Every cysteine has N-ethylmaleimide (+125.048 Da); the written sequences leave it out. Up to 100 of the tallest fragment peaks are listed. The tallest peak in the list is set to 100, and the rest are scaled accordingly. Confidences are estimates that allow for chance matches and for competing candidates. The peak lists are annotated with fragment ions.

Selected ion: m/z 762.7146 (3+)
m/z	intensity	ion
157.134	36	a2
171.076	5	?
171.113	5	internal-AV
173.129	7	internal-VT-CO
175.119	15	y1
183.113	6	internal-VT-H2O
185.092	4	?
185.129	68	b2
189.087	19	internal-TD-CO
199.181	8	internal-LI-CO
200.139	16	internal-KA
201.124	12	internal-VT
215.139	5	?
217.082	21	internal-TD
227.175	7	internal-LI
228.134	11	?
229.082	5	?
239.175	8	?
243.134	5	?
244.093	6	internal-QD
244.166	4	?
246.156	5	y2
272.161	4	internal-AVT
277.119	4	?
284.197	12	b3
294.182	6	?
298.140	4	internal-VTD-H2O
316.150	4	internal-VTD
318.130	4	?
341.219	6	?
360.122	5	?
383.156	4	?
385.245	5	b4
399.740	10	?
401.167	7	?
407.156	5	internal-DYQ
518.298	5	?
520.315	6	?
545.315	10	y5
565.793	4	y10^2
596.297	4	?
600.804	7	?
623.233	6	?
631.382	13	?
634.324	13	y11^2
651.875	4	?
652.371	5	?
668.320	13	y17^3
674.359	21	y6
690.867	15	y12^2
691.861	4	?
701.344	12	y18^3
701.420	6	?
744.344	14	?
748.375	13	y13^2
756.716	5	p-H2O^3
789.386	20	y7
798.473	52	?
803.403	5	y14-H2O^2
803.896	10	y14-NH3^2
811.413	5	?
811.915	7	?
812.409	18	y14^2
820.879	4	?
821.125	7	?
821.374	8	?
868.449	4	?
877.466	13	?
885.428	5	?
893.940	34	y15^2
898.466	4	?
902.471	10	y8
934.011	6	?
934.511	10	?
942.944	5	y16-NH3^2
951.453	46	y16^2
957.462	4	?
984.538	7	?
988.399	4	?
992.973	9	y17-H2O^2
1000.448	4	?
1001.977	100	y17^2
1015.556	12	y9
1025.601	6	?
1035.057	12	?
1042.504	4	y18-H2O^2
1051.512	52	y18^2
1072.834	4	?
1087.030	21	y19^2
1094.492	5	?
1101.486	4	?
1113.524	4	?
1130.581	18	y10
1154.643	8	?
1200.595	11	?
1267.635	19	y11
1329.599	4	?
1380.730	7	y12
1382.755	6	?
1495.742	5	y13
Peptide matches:
1) LAVTDYQDIHDLIDEGNKAR - 99%
PTMs: none; Matched intensity: 67%; Source protein: Kinesin-like protein unc-104 (unc-104, A1ZAJ2); Protein positions: 184-203; Residues the ladder does not order: G16-K18

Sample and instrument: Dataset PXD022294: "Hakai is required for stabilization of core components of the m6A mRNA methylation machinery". Species: Drosophila melanogaster. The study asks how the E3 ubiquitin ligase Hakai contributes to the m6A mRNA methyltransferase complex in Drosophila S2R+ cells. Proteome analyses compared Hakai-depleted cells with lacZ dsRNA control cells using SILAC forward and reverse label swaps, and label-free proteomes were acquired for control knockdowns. Experimental condition: strain: S2R+; material: cells; genotype: control knockdown (lacZ dsRNA). Digestion of the proteins employed trypsin. Which instrument and fragmentation? Q Exactive Plus and HCD.